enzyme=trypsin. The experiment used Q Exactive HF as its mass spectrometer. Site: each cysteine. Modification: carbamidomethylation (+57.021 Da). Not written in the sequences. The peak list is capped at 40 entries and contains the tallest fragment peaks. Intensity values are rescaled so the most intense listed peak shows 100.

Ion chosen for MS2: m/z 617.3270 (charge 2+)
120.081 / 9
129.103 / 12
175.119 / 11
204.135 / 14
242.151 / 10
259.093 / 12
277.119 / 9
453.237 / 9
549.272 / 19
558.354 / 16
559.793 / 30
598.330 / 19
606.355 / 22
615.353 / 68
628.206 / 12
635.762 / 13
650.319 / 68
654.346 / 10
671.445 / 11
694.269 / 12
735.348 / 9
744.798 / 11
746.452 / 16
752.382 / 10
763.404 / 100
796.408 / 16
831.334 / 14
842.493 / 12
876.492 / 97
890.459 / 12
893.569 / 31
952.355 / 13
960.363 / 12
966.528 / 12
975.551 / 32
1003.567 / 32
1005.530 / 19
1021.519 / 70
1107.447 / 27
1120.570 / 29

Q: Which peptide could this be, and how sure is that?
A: EEVLLTCLEK
ID confidence: confident

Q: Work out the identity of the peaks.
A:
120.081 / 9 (unassigned)
129.103 / 12 (y1-H2O)
175.119 / 11 (unassigned)
204.135 / 14 (unassigned)
242.151 / 10 (unassigned)
259.093 / 12 (b2)
277.119 / 9 (unassigned)
453.237 / 9 (b4-H2O)
549.272 / 19 (y4)
558.354 / 16 (unassigned)
559.793 / 30 (unassigned)
598.330 / 19 (unassigned)
606.355 / 22 (unassigned)
615.353 / 68 (unassigned)
628.206 / 12 (unassigned)
635.762 / 13 (unassigned)
650.319 / 68 (y5)
654.346 / 10 (unassigned)
671.445 / 11 (unassigned)
694.269 / 12 (unassigned)
735.348 / 9 (unassigned)
744.798 / 11 (unassigned)
746.452 / 16 (unassigned)
752.382 / 10 (unassigned)
763.404 / 100 (y6)
796.408 / 16 (unassigned)
831.334 / 14 (unassigned)
842.493 / 12 (unassigned)
876.492 / 97 (y7)
890.459 / 12 (unassigned)
893.569 / 31 (unassigned)
952.355 / 13 (unassigned)
960.363 / 12 (unassigned)
966.528 / 12 (unassigned)
975.551 / 32 (y8)
1003.567 / 32 (unassigned)
1005.530 / 19 (unassigned)
1021.519 / 70 (unassigned)
1107.447 / 27 (unassigned)
1120.570 / 29 (unassigned)

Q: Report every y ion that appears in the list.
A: y4, y5, y6, y7 and y8.

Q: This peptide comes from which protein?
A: Putative Superkiller viralicidic activity 2 family 2 (BN1205_034540, B9QGC5, Toxoplasma gondii), residues 1070 to 1079.

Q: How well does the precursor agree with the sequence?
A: Error +5.8 ppm vs. calculated m/z 617.3234.